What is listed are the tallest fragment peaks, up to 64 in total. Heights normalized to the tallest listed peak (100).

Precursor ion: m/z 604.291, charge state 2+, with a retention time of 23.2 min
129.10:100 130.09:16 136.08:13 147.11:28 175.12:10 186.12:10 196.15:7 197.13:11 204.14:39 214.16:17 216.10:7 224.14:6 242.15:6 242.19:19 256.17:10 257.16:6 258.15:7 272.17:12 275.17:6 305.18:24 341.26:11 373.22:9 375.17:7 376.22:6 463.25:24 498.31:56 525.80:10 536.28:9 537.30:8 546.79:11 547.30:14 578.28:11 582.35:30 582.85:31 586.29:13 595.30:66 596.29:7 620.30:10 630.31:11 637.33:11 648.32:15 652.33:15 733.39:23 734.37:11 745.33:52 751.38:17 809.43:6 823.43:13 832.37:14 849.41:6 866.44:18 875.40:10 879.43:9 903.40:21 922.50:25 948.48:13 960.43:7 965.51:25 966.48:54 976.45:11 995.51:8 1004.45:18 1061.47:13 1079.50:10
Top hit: RFYYN(+0.98)SATGK (confidence 0.99)
Mods: deamidation on N5 | Calculated mass: 1206.5669 Da | Share of listed intensity explained: 38% | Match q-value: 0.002 | Source protein: Tissue factor pathway inhibitor (Tfpi, O54819) | Location: 240-249 | Species: Mus musculus | Measured neutral mass: 1206.567 Da
Annotation: {"y_1-H2O+": 129.10, "y_1-NH3+": 130.09, "Y immonium": 136.08, "y_1+": 147.11, "y_2-H2O+": 186.12, "y_2+": 204.14, "y_3+": 305.18, "y_4+": 376.22, "y_5+": 463.25, "y_6+": 578.28, "b_4+": 630.31, "b_5+": 745.33, "b_6+": 832.37, "a_7+": 875.40, "b_7+": 903.40, "a_8+": 976.45, "b_8+": 1004.45, "b_9+": 1061.47}

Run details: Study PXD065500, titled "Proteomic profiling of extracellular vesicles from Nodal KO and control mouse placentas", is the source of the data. The sample was prepared from Mus musculus. The enzyme used for digestion was trypsin. These spectra were measured on Orbitrap Fusion.